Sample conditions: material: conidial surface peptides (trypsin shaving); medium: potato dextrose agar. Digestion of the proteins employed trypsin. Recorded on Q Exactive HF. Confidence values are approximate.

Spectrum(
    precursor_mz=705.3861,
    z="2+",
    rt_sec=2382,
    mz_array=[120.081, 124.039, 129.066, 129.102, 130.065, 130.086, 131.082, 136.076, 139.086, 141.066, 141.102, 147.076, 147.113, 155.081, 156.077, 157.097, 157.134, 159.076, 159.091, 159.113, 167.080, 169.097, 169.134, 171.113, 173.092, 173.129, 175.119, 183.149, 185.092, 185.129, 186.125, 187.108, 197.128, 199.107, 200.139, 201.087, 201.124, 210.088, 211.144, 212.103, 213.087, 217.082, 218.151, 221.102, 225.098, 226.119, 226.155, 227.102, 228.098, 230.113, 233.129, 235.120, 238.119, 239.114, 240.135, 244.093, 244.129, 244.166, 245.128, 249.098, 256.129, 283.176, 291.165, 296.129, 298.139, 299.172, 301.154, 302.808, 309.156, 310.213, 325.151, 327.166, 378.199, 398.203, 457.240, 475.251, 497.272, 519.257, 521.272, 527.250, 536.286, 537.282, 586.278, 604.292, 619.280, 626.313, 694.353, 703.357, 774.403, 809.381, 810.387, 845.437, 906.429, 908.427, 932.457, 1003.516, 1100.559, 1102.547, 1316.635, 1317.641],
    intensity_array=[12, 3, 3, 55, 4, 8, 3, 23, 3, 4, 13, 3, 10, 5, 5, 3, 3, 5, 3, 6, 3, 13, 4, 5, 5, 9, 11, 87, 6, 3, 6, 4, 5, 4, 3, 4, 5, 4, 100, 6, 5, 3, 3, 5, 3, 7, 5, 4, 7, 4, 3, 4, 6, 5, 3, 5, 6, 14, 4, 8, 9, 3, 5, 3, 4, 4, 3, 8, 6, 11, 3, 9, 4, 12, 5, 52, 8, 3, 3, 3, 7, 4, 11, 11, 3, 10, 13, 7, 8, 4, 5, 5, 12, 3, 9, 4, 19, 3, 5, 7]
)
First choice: PIVPASAAVEPSSGK, 99%
Modifications: none; Theoretical neutral mass: 1408.7562 Da; Precursor error: +1.0 ppm; Explained intensity: 63%; Precursor neutral mass: 1408.758 Da
Peak annotations: 147.11 y1, 291.17 y3, 378.20 y4, 475.25 y5, 604.29 y6, 703.36 y7, 774.40 y8, 845.44 y9, 932.46 y10, 1003.52 y11, 1100.56 y12, 211.14 b2, 310.21 b3, 129.10 y1-H2O, 130.09 y1-NH3, 186.13 y2-H2O, 187.11 y2-NH3, 457.24 y5-H2O, 586.28 y6-H2O, 183.15 a2, 131.08 internal AS-CO, 141.07 internal AS-H2O, 141.10 internal PA-CO, 157.10 internal PS-CO, 159.08 internal AS, 167.08 internal PS-H2O, 169.10 internal PA, 169.13 internal VP-CO, 171.11 internal AV, 185.09 internal PS, 197.13 internal VP, 199.11 internal EP-CO, 212.10 internal ASA-H2O, 227.10 internal EP, 230.11 internal ASA, 238.12 internal PAS-H2O, 256.13 internal PAS, 327.17 internal PASA, 398.20 internal PASAA, 497.27 internal PASAAV